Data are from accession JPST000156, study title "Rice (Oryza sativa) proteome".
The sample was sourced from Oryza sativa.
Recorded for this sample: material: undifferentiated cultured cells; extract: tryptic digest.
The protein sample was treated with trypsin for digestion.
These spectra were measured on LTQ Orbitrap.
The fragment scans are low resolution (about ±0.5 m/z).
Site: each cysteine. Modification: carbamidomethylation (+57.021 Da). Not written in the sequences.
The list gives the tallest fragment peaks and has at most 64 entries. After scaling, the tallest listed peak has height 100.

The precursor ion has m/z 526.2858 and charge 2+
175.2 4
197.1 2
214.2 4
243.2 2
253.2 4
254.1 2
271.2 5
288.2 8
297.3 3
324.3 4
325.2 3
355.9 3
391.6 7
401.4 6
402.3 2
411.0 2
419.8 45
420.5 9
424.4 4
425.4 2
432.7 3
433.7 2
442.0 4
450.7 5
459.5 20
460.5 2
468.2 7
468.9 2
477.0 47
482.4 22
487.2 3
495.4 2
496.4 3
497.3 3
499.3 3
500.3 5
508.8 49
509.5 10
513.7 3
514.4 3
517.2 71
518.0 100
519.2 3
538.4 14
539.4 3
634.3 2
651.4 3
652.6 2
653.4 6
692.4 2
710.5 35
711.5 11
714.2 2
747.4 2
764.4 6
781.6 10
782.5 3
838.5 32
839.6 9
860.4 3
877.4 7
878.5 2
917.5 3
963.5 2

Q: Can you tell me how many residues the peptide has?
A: It contains 10 residues.

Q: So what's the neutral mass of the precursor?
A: 1050.557 Da, the result of (m/z minus 1.00728) times 2.

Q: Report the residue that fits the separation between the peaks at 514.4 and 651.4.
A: Taking the difference yields 137.0, in agreement with histidine (H), residue mass 137.1.

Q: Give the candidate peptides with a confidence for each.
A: VNGAGDHLLR
Confidence in the match: 99%

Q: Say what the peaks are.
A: 175.2 -> y1 | 197.1 -> b2-NH3 | 214.2 -> b2 | 243.2 -> a3 | 253.2 -> b3-H2O | 288.2 -> y2 | 324.3 -> b4-H2O | 401.4 -> y3 | 402.3 -> y3 13C | 419.8 -> y8++ | 477.0 -> y9++ | 514.4 -> b6 | 517.2 -> prec-H2O++ | 538.4 -> y4 | 539.4 -> y4 13C | 634.3 -> b7-NH3 | 651.4 -> b7 | 653.4 -> y5 | 692.4 -> y6-H2O | 710.5 -> y6 | 711.5 -> y6 13C | 747.4 -> b8-NH3 | 781.6 -> y7 | 782.5 -> y7 13C | 838.5 -> y8 | 839.6 -> y8 13C | 860.4 -> b9-NH3 | 877.4 -> b9 | 878.5 -> b9 13C

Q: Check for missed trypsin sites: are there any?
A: The peptide contains none.